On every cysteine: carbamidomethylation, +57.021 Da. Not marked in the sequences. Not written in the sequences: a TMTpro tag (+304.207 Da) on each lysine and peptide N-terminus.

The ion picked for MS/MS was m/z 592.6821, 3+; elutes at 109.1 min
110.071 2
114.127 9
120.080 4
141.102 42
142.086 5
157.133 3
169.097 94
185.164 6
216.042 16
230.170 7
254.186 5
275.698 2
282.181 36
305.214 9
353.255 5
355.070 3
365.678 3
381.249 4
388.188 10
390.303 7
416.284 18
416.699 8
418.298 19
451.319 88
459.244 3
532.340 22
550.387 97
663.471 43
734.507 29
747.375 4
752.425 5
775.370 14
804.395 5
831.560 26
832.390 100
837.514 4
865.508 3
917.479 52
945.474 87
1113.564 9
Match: LNY(ph)GIPAIVK
Estimated confidence: almost certain, 99%
Lower-ranked matches: none close
Formula: C68[13C]14H137N14[15N]4O22P; Theoretical neutral mass: 1775.0244 Da; Precursor error: +0.1 ppm; Bond coverage: 9 of 9; Protein: Junction plakoglobin (JUP, P14923); Protein positions: 478-487; Measured neutral mass: 1775.024 Da; Stretches of unproven order: none
Fragment matches: 832.390 -> b4, 550.387 -> y2, 169.097 -> int PA, 451.319 -> y1, 945.474 -> b5, 917.479 -> a5, 663.471 -> y3, 141.102 -> int PA-CO, 282.181 -> int IPA, 734.507 -> y4, 831.560 -> y5, 532.340 -> b2, 418.298 -> b1, 416.284 -> y5++, 216.042 -> imm(Y(ph)), 775.370 -> b3, 305.214 -> whole tag, 1113.564 -> b7, 390.303 -> a1, 804.395 -> a4, 381.249 -> int PAIV, 747.375 -> a3, 275.698 -> y2++

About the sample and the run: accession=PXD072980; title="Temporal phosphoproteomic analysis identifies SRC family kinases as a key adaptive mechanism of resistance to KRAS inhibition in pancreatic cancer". Taxon: Homo sapiens. Experimental condition: strain: Panc 04.03; material: pancreatic cancer cells. Enzyme: trypsin. Spectra from Orbitrap Exploris 480, fragmentation method HCD.